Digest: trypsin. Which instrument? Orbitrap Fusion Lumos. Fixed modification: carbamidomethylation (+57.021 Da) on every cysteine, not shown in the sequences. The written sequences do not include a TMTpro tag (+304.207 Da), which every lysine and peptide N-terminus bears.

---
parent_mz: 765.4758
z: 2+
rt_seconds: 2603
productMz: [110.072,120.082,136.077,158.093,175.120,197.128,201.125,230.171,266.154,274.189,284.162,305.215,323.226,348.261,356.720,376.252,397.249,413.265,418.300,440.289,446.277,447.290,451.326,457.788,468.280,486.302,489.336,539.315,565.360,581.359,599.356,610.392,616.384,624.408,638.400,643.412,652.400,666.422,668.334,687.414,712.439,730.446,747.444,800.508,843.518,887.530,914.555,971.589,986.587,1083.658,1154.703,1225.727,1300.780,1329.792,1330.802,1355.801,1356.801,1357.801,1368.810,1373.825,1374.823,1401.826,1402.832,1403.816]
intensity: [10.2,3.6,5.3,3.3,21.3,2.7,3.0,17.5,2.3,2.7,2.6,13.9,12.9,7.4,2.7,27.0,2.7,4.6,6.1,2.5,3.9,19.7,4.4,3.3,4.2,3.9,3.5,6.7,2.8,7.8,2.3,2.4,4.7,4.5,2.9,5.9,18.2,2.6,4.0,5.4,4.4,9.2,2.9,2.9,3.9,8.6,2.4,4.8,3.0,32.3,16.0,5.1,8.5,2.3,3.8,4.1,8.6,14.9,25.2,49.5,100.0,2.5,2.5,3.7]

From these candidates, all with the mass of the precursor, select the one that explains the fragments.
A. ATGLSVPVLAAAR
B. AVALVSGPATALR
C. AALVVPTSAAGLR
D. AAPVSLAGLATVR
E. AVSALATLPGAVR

D fits best. Matched fragment ions of the b and y series: 4 for A, 4 for B, 6 for C, 18 for D and 5 for E.

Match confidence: 0.99
Matched peaks:
mz,ion
175.12,y1 +R
274.19,y2 +V
446.28,y4 +AT
616.38,y6 +GL
687.41,y7 +A
800.51,y8 +L
887.53,y9 +S
986.59,y10 +V
1083.66,y11 +P
1154.70,y12 +A
376.25,b1 +A
447.29,b2 +A
643.41,b4 +PV
730.45,b5 +S
843.52,b6 +L
914.56,b7 +A
971.59,b8 +G
1355.80,b12
158.09,y1-NH3
599.36,y6-NH3
712.44,b5-H2O
348.26,a1
284.16,int. PVS
397.25,int. PVSL
468.28,int. PVSLA
305.22,cleaved tag